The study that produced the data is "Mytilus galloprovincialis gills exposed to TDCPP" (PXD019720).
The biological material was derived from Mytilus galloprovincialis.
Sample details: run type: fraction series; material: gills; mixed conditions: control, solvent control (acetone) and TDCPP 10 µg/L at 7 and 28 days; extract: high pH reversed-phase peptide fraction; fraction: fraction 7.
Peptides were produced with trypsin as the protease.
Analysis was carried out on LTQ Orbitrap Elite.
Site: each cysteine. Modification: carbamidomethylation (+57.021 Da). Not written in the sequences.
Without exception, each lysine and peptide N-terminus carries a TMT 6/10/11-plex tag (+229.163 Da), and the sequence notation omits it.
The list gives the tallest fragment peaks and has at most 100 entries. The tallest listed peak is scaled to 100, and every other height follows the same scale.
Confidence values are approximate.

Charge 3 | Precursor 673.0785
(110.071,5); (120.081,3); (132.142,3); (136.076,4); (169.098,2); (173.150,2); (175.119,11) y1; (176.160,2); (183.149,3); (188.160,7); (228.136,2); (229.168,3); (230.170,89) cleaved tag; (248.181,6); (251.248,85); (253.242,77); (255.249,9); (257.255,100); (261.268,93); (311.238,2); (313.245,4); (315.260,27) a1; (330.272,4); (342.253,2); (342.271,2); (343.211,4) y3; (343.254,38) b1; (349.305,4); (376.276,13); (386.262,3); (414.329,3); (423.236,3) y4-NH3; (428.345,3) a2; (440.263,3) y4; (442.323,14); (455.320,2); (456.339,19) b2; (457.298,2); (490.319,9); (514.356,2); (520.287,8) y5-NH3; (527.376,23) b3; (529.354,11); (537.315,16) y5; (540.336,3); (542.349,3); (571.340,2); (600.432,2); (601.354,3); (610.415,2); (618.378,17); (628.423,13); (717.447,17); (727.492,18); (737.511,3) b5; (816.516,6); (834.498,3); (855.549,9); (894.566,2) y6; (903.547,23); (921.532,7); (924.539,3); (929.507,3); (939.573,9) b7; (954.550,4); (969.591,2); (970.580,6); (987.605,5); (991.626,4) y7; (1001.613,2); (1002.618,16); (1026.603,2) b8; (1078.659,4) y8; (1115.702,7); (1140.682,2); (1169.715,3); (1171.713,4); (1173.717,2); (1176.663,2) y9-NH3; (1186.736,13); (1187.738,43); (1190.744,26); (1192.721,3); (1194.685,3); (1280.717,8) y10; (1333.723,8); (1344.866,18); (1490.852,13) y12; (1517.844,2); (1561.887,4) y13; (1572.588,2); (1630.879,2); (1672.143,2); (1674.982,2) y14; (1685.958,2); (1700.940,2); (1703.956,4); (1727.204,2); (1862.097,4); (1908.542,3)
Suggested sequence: IIAPISDSPKPPPAR
How sure: very high, 99%
Formula: C87[13C]8H159N21[15N]2O24
Cleavages seen: 11 of 14
Observed mass: 2016.214 Da
Stretches of unproven order: P4-I5, S6-D7, P13-A14